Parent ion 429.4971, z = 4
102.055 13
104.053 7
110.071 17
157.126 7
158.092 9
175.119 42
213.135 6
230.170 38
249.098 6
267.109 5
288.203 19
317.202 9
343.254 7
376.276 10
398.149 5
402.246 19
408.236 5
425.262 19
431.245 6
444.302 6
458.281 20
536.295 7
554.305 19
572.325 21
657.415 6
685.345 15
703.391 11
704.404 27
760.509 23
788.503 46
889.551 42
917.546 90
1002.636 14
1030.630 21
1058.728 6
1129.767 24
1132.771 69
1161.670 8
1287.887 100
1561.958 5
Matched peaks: [(917.546, "b4"), (788.503, "b3"), (889.551, "a4"), (175.119, "y1"), (230.170, "cleaved tag"), (760.509, "a3"), (572.325, "parent^3"), (1030.630, "b5"), (425.262, "y3"), (554.305, "y4"), (288.203, "y2"), (110.071, "immonium H"), (685.345, "y5"), (1002.636, "a5"), (102.055, "immonium E"), (158.092, "y1-17"), (317.202, "b1"), (1161.670, "b6"), (104.053, "immonium M"), (536.295, "y4-18"), (431.245, "b2"), (249.098, "int(EH-18)"), (213.135, "y3^2"), (267.109, "int(EH)"), (408.236, "y3-17"), (398.149, "int(MEH)")]
Best candidate: (tmt)-SNK(tmt)EIMEHIR
Estimated probability: 0.99
PTMs: a TMT 6/10/11-plex tag on the N-terminus and a TMT 6/10/11-plex tag on K3
Monoisotopic mass: 1713.9602 Da
Intensity explained: 62%
From protein: Small ribosomal subunit protein mS25 (MRPS25, P82663)
Residues: 94-103
Order not fixed by the main ion series: none

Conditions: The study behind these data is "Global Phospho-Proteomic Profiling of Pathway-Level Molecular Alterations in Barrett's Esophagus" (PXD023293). Sample species: Homo sapiens. Recorded for this sample: material: esophageal biopsy; multiplexed: Barrett's esophagus, paired adjacent normal and non-Barrett's control biopsies. Proteolysis: trypsin. Instrument of acquisition: Q Exactive HF-X. Note that fragments of known charge are reported as if singly charged.